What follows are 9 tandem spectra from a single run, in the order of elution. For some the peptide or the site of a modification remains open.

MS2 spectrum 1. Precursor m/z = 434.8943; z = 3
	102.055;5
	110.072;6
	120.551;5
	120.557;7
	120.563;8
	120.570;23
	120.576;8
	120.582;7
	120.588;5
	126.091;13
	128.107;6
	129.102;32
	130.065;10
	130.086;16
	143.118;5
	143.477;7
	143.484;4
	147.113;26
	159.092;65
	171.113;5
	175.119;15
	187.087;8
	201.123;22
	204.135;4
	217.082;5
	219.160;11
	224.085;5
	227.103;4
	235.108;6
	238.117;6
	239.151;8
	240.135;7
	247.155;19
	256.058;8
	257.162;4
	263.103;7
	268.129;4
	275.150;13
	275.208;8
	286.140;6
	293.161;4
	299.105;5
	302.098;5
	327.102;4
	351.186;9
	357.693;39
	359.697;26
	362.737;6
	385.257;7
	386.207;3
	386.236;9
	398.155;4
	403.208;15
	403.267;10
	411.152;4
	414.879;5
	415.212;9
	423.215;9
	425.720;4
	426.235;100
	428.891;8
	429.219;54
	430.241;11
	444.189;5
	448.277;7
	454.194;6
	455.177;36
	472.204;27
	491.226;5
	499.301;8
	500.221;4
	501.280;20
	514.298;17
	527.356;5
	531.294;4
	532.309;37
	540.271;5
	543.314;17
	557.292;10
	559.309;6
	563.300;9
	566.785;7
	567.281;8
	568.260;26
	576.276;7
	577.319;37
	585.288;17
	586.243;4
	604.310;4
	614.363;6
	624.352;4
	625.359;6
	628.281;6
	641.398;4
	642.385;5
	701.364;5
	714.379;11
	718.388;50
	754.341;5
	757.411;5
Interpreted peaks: y1 at 147.113; y2 at 275.208; y3 at 403.267; y4 at 532.309; y5 at 718.388; y5^2 at 359.697; y9^2 at 566.785; b1 at 171.113; b2 at 286.140; b4 at 472.204; b5 at 585.288; y1-H2O at 129.102; y1-NH3 at 130.086; y3-H2O at 385.257; y3-NH3 at 386.236; y4-H2O at 514.298; y5-NH3 at 701.364; y5-NH3^2 at 351.186; b2-H2O at 268.129; b3-NH3 at 398.155; b4-H2O at 454.194; b4-NH3 at 455.177; b5-H2O at 567.281; b5-NH3 at 568.260; b6-NH3 at 754.341; a1 at 143.118; a5 at 557.292; precursor-H2O^3 at 428.891; precursor-NH3^3 at 429.219; QK internal at 257.162; DEG internal at 302.098; WEQ internal at 444.189; imm. E at 102.055; imm. W at 159.092
What it could be:
1. (ac)-KDEGIWEQKK	strong
PTMs: acetylation on the N-terminus | Error: -0.4 ppm | Backbone bonds with an ion: 8 of 9 | Protein: Mitotic chromosome and X-chromosome-associated protein mix-1 (mix-1, Q09591) | Location: 850-859

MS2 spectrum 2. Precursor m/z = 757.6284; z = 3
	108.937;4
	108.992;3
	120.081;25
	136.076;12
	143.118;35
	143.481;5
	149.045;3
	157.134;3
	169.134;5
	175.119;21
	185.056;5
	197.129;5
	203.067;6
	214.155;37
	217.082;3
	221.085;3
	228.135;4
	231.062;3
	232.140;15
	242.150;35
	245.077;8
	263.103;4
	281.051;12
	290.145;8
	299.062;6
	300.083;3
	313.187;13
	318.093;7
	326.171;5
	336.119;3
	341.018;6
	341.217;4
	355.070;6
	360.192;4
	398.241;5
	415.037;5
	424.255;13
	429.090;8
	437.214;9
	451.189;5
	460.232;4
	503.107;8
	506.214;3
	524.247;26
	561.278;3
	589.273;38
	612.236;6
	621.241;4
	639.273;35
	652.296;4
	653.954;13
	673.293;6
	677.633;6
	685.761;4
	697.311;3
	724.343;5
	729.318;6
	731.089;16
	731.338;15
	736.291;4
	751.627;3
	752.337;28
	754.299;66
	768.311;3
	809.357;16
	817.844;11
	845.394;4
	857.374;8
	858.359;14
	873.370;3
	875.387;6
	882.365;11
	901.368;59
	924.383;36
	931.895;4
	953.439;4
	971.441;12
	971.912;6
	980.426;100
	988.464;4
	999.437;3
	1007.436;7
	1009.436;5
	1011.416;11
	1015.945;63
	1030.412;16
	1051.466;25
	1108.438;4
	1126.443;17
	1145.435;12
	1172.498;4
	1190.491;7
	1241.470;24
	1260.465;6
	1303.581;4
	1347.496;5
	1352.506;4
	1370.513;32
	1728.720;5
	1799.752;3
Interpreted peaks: y1 at 175.119; y2 at 290.145; y3 at 437.214; y4 at 524.247; y5 at 639.273; y6 at 754.299; y7 at 901.368; y7^2 at 451.189; y8 at 1030.412; y9 at 1145.435; y10 at 1260.465; y11 at 1347.496; b4 at 460.232; b5 at 589.273; b6 at 752.337; b7 at 809.357; b8 at 924.383; b9 at 1011.416; b9^2 at 506.214; b10 at 1126.443; b11 at 1241.470; b11^2 at 621.241; b12 at 1370.513; b12^2 at 685.761; y6-H2O at 736.291; b10-H2O at 1108.438; b11-H2O^2 at 612.236; b12-H2O at 1352.506; a5 at 561.278; a6 at 724.343; precursor-H2O^3 at 751.627; DS-H2O internal at 185.056; DS internal at 203.067; DE-CO internal at 217.082; DD internal at 231.062; DE internal at 245.077; FD internal at 263.103; DSD-H2O internal at 300.083; DSD internal at 318.093; YGD internal at 336.119; imm. F at 120.081; imm. Y at 136.076
What it could be:
1. (+26)-RYGGEYGDSDDEFDDSFDR	weak

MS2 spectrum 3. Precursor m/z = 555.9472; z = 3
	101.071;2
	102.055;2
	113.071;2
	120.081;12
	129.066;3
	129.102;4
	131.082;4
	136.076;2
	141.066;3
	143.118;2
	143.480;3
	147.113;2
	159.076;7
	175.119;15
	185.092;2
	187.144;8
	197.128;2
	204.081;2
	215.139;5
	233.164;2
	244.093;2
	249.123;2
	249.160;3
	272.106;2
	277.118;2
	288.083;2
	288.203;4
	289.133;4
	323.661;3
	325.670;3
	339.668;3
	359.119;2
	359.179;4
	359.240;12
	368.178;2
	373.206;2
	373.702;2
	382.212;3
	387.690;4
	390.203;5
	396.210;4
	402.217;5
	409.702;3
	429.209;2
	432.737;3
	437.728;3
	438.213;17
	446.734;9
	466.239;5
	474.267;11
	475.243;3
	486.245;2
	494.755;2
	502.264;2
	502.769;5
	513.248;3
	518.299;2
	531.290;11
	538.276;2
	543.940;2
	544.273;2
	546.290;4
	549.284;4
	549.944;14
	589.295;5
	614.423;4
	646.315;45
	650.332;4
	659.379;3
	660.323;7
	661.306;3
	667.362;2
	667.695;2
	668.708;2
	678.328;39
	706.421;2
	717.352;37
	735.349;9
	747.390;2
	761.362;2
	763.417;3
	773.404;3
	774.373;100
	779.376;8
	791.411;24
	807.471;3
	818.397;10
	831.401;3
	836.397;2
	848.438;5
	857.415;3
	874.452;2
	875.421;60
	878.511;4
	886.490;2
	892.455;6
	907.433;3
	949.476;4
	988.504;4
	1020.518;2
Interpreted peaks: y1 at 175.119; y2 at 288.203; y3 at 359.240; y4 at 474.267; y5 at 646.315; y5^2 at 323.661; y6 at 717.352; y6^2 at 359.179; y7 at 774.373; y7^2 at 387.690; y8 at 875.421; y8^2 at 438.213; y9 at 988.504; y9^2 at 494.755; b2 at 289.133; b3 at 402.217; b4 at 549.284; b5 at 678.328; b5^2 at 339.668; b6 at 791.411; b6^2 at 396.210; b7 at 892.455; b7^2 at 446.734; b8 at 949.476; b8^2 at 475.243; b9 at 1020.518; y8-H2O at 857.415; y8-H2O^2 at 429.209; y9-NH3^2 at 486.245; b2-NH3 at 272.106; b5-H2O at 660.323; b5-NH3 at 661.306; b6-H2O at 773.404; b7-H2O at 874.452; b7-H2O^2 at 437.728; b8-H2O^2 at 466.239; a5 at 650.332; a6 at 763.417; precursor-H2O^3 at 549.944; GA-CO internal at 101.071; GA internal at 129.066; TG-CO internal at 131.082; TG-H2O internal at 141.066; TG internal at 159.076; IT-CO internal at 187.144; IT-H2O internal at 197.128; IT internal at 215.139; AD(cam) internal at 244.093; FE-CO internal at 249.123; FE internal at 277.118; D(cam)D internal at 288.083; AD(cam)D internal at 359.119; LFE internal at 390.203; KLFE internal at 518.299; imm. E at 102.055; imm. F at 120.081
What it could be:
1. C(cam)KLFEITGAD(cam)DAIR	weak
2. C(cam)KLFEITGADD(cam)AIR	very weak

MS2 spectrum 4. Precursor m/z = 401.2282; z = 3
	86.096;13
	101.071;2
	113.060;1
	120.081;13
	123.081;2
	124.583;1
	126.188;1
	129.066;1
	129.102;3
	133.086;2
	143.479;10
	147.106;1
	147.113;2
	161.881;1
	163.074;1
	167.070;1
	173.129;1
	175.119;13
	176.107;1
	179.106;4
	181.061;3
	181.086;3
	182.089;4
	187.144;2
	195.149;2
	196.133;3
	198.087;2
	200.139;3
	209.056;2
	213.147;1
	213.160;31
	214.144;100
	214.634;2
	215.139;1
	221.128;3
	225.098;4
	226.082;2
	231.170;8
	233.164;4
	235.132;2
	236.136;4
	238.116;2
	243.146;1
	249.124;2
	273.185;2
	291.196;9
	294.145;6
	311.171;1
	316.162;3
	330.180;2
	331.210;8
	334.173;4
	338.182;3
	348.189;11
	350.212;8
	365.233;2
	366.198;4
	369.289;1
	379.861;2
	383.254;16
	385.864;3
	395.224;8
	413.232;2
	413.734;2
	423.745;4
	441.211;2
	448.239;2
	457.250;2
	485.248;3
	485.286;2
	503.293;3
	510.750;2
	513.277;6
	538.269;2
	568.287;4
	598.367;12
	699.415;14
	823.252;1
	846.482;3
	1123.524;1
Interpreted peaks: y1 at 175.119; y3 at 331.210; y5 at 503.293; y7 at 699.415; y7^2 at 350.212; y8 at 846.482; y8^2 at 423.745; y5-H2O at 485.286; y5-H2O^2 at 243.146; y6-H2O at 598.367; b2-H2O at 225.098; b2-NH3 at 226.082; b3-H2O at 338.182; b4-H2O at 485.248; b5-H2O at 568.287; a1 at 101.071; precursor-H2O^3 at 395.224; imm. L/I at 86.096; imm. F at 120.081
What it could be:
1. QNLFT(-h2o)LTAGVR	weak
2. QNLFTLT(-h2o)AGVR	weak
Protein: Condensin complex subunit 1 (dpy-28, Q9U2M1) | Location: 542-552

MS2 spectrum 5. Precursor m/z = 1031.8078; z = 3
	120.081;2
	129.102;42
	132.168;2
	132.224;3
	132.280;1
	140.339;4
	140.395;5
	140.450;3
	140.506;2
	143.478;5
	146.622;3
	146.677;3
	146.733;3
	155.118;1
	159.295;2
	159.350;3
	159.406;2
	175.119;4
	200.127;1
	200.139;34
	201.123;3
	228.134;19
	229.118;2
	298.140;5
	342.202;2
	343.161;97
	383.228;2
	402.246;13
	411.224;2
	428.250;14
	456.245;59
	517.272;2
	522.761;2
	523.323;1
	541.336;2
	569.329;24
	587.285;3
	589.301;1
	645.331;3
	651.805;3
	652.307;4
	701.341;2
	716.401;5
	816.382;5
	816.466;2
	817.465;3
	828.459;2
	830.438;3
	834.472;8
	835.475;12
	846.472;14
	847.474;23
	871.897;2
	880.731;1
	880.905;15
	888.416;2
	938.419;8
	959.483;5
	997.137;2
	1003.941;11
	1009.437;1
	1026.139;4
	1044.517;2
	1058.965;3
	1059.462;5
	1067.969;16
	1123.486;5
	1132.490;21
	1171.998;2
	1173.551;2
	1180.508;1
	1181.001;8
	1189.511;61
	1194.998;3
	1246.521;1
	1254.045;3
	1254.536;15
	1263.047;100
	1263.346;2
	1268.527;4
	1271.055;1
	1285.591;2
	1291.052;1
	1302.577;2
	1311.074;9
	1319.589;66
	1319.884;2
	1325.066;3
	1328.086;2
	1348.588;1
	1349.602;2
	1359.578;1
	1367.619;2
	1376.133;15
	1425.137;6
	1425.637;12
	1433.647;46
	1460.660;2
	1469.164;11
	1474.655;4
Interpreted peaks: y1 at 175.119; y3 at 402.246; y4 at 517.272; y5 at 645.331; y7 at 888.416; y8 at 1044.517; y8^2 at 522.761; y9 at 1173.551; y9^2 at 587.285; y10^2 at 651.805; y11^2 at 701.341; y13^2 at 816.382; y14^2 at 880.905; y15^2 at 938.419; y16^2 at 1003.941; y17^2 at 1067.969; y18^2 at 1132.490; y19^2 at 1189.511; y20^2 at 1263.047; y21^2 at 1319.589; y22^2 at 1376.133; y23^2 at 1433.647; y24^2 at 1469.164; b2 at 228.134; b3 at 343.161; b4 at 456.245; b5 at 569.329; b6 at 716.401; b7 at 830.438; b8 at 959.483; y14-H2O^2 at 871.897; y17-H2O^2 at 1058.965; y17-NH3^2 at 1059.462; y18-H2O^2 at 1123.486; y19-H2O^2 at 1180.508; y19-NH3^2 at 1181.001; y20-H2O^2 at 1254.045; y20-NH3^2 at 1254.536; y21-NH3^2 at 1311.074; y22-NH3^2 at 1367.619; y23-NH3^2 at 1425.137; y24-NH3^2 at 1460.660; a1 at 129.102; a2 at 200.139; a4 at 428.250; a5 at 541.336; precursor-NH3^3 at 1026.139; DI-CO internal at 201.123; DI internal at 229.118; DIL internal at 342.202; imm. F at 120.081; y10^2+i at 652.307; y23-NH3^2+i at 1425.637
What it could be:
1. (cam)-VADILFNEQMDETEVEERNEQDVQR	strong
PTMs: carbamidomethylation on the N-terminus | Error: +0.7 ppm | Backbone bonds with an ion: 21 of 24 | Protein: Condensin complex subunit dpy-26 (dpy-26, G5EGE9) | Location: 685-709

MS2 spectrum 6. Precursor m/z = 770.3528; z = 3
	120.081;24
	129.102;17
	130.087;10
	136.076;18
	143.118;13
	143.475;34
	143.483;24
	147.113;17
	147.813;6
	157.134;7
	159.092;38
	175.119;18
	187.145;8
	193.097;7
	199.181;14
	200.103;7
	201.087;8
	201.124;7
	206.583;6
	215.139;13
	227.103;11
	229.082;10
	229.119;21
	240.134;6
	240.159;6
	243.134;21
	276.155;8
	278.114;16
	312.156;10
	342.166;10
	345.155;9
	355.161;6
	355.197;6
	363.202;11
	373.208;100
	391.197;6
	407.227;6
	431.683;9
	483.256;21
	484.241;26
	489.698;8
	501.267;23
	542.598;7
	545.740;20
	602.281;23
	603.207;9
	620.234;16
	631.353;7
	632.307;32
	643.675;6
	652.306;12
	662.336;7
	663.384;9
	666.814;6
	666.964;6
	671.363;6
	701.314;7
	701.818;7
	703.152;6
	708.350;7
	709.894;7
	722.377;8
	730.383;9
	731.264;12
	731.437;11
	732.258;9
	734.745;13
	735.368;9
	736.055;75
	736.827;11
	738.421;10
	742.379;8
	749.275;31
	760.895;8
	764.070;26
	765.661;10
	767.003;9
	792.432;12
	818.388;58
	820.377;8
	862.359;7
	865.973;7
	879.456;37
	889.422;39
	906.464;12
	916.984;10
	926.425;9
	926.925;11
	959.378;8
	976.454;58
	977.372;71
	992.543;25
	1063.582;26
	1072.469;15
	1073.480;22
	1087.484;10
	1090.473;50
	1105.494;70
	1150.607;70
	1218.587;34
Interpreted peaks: y1 at 147.113; y2 at 276.155; y3 at 373.208; y4 at 501.267; y5 at 632.307; y6 at 818.388; y7 at 889.422; y8 at 976.454; y9 at 1105.494; y10 at 1218.587; b6 at 620.234; b7 at 749.275; b8 at 862.359; b10 at 1090.473; y1-H2O at 129.102; y1-NH3 at 130.087; y3-H2O at 355.197; y4-H2O at 483.256; y4-NH3 at 484.241; y9-H2O at 1087.484; b6-NH3 at 603.207; b7-H2O at 731.264; b9-H2O at 959.378; b10-H2O at 1072.469; AE internal at 201.087; LD-CO internal at 201.124; EL-CO internal at 215.139; PE internal at 227.103; LD internal at 229.119; EL internal at 243.134; SAW internal at 345.155; QPE internal at 355.161; imm. W at 159.092; b10-H2O+i at 1073.480
What it could be:
1. TM(ox)ADNAELDIIESAWMQPEK at M+1	very strong
PTMs: oxidation on M2 | Backbone bonds with an ion: 13 of 19 | Protein: Chromosome condensation protein dpy-27 (dpy-27, P48996) | Location: 1045-1064

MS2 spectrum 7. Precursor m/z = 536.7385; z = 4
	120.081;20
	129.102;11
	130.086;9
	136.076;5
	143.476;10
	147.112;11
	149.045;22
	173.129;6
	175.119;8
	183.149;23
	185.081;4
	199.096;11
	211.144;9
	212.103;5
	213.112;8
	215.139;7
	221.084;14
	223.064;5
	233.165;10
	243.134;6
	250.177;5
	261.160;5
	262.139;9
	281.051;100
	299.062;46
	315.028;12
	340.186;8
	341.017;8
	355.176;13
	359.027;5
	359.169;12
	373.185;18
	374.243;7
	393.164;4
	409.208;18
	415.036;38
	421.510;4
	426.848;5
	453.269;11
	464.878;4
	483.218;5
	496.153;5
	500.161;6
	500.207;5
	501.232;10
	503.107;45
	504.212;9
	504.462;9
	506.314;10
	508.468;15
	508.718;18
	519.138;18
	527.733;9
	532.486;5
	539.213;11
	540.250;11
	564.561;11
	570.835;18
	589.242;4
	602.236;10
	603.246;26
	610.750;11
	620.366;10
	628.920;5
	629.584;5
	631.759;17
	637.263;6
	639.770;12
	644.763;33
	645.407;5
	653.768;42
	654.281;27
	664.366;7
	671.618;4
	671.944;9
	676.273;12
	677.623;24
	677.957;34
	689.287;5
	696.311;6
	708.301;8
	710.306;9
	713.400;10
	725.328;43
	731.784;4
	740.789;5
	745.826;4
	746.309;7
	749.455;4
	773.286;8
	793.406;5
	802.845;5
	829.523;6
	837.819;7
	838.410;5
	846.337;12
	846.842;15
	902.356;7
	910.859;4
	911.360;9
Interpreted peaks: y1 at 147.112; y2 at 262.139; y3 at 409.208; y4 at 540.250; y6 at 725.328; y7 at 838.410; y10^2 at 610.750; y11^2 at 676.273; y12^2 at 740.789; y14^2 at 846.337; y15^2 at 910.859; y17^4 at 508.468; b2 at 211.144; b4 at 453.269; b6 at 664.366; b7 at 793.406; y1-H2O at 129.102; y1-NH3 at 130.086; y5-NH3 at 637.263; y6-NH3 at 708.301; y10-NH3^2 at 602.236; y12-H2O^2 at 731.784; y14-NH3^2 at 837.819; y15-NH3^2 at 902.356; a2 at 183.149; precursor-NH3^4 at 532.486; PIE internal at 340.186; imm. F at 120.081; y17^4+i at 508.718; y14^2+i at 846.842; y15^2+i at 911.360
What it could be:
1. LPIEPNEMDQTLANMFDK with a calcium ion in place of two protons (+37.947 Da) (unlocalised)	strong
Protein: Condensin complex subunit dpy-26 (dpy-26, G5EGE9) | Location: 466-483

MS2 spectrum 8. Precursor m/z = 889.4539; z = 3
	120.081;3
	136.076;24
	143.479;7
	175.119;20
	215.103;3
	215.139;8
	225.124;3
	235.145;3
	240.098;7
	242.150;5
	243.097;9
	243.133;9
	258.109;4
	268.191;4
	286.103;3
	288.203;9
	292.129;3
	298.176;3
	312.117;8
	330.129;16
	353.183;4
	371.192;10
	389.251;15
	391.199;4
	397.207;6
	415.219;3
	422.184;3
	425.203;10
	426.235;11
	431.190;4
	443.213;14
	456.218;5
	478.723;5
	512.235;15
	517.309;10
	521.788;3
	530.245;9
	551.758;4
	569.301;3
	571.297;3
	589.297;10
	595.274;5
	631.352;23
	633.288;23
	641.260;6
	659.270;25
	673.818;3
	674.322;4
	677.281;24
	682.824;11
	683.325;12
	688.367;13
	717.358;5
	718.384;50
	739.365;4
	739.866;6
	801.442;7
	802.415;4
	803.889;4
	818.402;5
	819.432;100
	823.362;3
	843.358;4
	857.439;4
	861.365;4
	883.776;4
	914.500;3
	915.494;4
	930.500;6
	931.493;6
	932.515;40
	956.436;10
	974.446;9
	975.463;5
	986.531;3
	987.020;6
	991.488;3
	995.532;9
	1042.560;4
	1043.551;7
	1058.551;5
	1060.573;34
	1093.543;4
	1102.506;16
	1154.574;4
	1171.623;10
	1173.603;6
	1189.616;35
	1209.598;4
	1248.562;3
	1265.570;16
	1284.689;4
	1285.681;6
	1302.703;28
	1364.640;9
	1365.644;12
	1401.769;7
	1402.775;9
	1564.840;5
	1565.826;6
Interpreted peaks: y1 at 175.119; y2 at 288.203; y3 at 389.251; y4 at 517.309; y5 at 631.352; y6 at 718.384; y7 at 819.432; y8 at 932.515; y9 at 1060.573; y10 at 1189.616; y11 at 1302.703; y12 at 1401.769; y13 at 1564.840; y17^2 at 995.532; b2 at 243.097; b3 at 330.129; b4 at 443.213; b5 at 530.245; b6 at 677.281; b8 at 861.365; b9 at 974.446; b10 at 1102.506; b11 at 1265.570; b12 at 1364.640; y8-H2O at 914.500; y8-NH3 at 915.494; y9-H2O at 1042.560; y9-NH3 at 1043.551; y9-H2O^2 at 521.788; y11-H2O at 1284.689; y11-NH3 at 1285.681; y17-H2O^2 at 986.531; y17-NH3^2 at 987.020; b3-H2O at 312.117; b4-H2O at 425.203; b5-H2O at 512.235; b6-H2O at 659.270; b8-H2O at 843.358; b9-H2O at 956.436; a2 at 215.103; a4 at 415.219; precursor-NH3^3 at 883.776; LT internal at 215.139; LE-H2O internal at 225.124; EQ-H2O internal at 240.098; IQ internal at 242.150; LE internal at 243.133; EQ internal at 258.109; QY internal at 292.129; PSI internal at 298.176; LEQ-H2O internal at 353.183; LEQ internal at 371.192; QYV internal at 391.199; PSIQ internal at 426.235; TSNQ internal at 431.190; PSIQY internal at 589.297; PSIQYV internal at 688.367; imm. Y at 136.076; b12+i at 1365.644; y12+i at 1402.775
What it could be:
1. (+26)-TDSLSM(ox)PSIQYVLEQLTSNQTLR	moderate

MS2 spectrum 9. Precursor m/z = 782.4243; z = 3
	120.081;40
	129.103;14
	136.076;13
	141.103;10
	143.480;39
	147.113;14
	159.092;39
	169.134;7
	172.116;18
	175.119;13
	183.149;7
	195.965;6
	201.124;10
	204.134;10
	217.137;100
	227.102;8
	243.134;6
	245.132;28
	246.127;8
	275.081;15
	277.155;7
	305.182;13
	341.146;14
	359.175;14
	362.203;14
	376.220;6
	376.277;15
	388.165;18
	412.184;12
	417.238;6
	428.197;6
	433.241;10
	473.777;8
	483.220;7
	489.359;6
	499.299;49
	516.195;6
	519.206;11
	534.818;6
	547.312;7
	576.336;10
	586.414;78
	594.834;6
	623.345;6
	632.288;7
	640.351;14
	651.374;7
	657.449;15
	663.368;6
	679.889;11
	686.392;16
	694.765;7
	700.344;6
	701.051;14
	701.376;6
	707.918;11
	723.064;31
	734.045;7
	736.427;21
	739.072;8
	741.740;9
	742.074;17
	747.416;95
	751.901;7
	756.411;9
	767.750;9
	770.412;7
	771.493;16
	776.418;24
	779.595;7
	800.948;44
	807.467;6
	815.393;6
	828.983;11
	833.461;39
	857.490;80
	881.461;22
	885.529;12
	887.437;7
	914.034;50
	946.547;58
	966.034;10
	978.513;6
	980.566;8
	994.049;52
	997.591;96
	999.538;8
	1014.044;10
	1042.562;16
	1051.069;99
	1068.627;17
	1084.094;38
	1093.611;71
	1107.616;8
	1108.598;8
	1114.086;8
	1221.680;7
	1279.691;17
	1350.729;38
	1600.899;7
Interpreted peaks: y1 at 147.113; y3 at 305.182; y4 at 376.220; y6 at 576.336; y11^2 at 623.345; y12^2 at 679.889; y13^2 at 736.427; y14 at 1600.899; y14^2 at 800.948; y15^2 at 857.490; y16^2 at 914.034; y17^2 at 994.049; y18^2 at 1051.069; y18^3 at 701.051; y19^2 at 1107.616; b2 at 245.132; b3 at 359.175; b4 at 519.206; b5 at 632.288; y1-H2O at 129.103; y18-NH3^2 at 1042.562; a2 at 217.137; precursor-H2O^3 at 776.418; INC(cam) internal at 388.165
What it could be:
1. MINC(cam)LLELLE(cam)LRVDTVAGTK	weak
2. MINC(cam)LLE(cam)LLELRVDTVAGTK	very weak
3. MINC(cam)LLELLELRVD(cam)TVAGTK	very weak

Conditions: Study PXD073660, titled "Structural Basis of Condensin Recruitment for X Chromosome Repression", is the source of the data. organism=Caenorhabditis elegans. The sample: treatment: BS3 cross-linking; dose: 0.5 mM BS3; extract: in-gel trypsin digest of cross-linked bands. The protease here was trypsin. The measurements were made on Orbitrap Ascend.